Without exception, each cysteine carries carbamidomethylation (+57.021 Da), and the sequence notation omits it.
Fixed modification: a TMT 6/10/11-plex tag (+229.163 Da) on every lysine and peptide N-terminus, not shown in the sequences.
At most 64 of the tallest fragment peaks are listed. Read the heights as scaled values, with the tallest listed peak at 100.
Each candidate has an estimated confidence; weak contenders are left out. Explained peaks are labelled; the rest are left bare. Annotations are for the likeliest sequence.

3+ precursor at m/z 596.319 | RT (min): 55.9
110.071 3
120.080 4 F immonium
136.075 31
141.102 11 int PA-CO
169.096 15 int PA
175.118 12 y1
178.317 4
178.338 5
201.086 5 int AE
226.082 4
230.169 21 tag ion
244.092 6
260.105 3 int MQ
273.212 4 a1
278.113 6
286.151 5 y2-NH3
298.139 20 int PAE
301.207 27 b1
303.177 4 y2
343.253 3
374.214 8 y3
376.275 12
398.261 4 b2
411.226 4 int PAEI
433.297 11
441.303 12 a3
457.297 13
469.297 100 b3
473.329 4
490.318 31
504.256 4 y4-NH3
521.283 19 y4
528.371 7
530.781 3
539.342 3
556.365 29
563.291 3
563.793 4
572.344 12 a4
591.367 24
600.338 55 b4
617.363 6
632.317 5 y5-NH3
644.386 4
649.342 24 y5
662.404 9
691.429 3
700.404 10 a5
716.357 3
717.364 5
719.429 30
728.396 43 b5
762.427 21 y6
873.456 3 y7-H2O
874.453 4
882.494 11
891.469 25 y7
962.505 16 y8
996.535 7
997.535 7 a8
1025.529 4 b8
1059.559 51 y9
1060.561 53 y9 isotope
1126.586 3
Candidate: APAMQPAEIQFAQR
Confidence: 99%
Also possible: none found
Mods: only the fixed ones
Protein match: Ribosomal RNA processing protein 1 homolog B (RRP1B, Q14684)
Probable co-eluting peptide: INVYYNEATGGK, charge 3, m/z 596.33; its peaks: y1 376.275, y2 433.297, b2 457.297, y3 490.318, b3 556.365, y4 591.367, y5 662.404, b4 719.429, b5 882.494, b6 996.535

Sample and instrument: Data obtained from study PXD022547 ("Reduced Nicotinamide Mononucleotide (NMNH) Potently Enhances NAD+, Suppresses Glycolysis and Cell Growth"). The sample originates from Homo sapiens. Sample details: material: cultured cells. The digest was prepared with trypsin. MS instrument: Orbitrap Fusion Lumos | fragmentation: HCD.